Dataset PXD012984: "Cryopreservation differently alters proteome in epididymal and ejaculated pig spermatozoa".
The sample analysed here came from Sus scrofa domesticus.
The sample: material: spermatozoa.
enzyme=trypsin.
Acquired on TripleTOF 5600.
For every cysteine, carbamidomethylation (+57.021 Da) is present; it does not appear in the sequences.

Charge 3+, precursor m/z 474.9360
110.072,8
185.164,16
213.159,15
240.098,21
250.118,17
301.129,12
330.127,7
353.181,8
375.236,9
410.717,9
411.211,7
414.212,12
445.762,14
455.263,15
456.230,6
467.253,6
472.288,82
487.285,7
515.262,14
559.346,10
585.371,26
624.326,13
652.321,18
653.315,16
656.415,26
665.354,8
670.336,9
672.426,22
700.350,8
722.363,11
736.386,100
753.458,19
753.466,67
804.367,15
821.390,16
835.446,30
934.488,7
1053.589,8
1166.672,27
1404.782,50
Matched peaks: 110.072 [immonium H], 240.098 [b2-NH3], 301.129 [int. YH], 353.181 [b3-NH3], 375.236 [y3], 414.212 [int. LYH], 445.762 [y8 2+], 455.263 [y4-NH3], 467.253 [b8-H2O 2+], 472.288 [y4], 515.262 [b4-H2O], 585.371 [y5], 652.321 [b5-H2O], 653.315 [b5-NH3], 656.415 [y6], 670.336 [b5], 753.458 [y7], 821.390 [b7-NH3], 934.488 [b8-NH3], 1053.589 [y9], 1166.672 [y10]
Proposed sequence: QQLYHPALPSLR
Conf.: highly likely, 90%
Other possibilities: none in contention
Mods: none | Theoretical neutral mass: 1421.7779 Da | Explained intensity: 47% | Bond coverage: 8 of 11 | Residues whose order the peaks leave open: S10-R12